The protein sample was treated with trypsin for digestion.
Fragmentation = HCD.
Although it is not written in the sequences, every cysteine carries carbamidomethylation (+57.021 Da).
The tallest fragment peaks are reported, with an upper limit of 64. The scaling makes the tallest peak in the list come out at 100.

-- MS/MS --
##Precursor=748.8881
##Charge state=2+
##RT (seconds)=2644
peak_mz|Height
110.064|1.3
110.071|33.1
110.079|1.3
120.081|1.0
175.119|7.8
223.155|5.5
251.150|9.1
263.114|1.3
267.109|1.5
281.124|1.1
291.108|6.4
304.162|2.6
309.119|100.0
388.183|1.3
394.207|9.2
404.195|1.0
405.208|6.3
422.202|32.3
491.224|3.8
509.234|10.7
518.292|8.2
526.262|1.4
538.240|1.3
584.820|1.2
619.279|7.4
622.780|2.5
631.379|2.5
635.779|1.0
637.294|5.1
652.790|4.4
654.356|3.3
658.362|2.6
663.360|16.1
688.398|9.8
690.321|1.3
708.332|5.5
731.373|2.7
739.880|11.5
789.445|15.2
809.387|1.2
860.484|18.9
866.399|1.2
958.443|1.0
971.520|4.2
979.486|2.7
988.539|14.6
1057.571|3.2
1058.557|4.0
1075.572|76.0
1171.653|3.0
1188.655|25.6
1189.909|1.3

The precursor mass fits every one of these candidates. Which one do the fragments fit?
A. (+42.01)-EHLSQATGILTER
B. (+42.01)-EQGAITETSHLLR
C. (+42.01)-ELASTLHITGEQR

A ((+42.01)-EHLSQATGILTER).

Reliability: 0.99
Peaks accounted for: 309.119 b2; 1075.572 y10; 110.071 immonium H; 422.202 b3; 1188.655 y11; 860.484 y8; 663.360 y12^2+; 789.445 y7; 988.539 y9; 739.880 p-H2O^2+; 509.234 b4; 688.398 y6; 394.207 a3; 251.150 internal HL; 518.292 y4; 175.119 y1; 619.279 b5-H2O; 291.108 b2-H2O; 405.208 y3; 708.332 b6; 223.155 internal HL-CO; 637.294 b5; 971.520 y9-NH3; 491.224 b4-H2O; 654.356 y12-H2O^2+; 1057.571 y10-H2O; 979.486 b9; 304.162 y2; 631.379 y5; 690.321 b6-H2O; 388.183 y3-NH3; 866.399 b8; 281.124 a2; 404.195 b3-H2O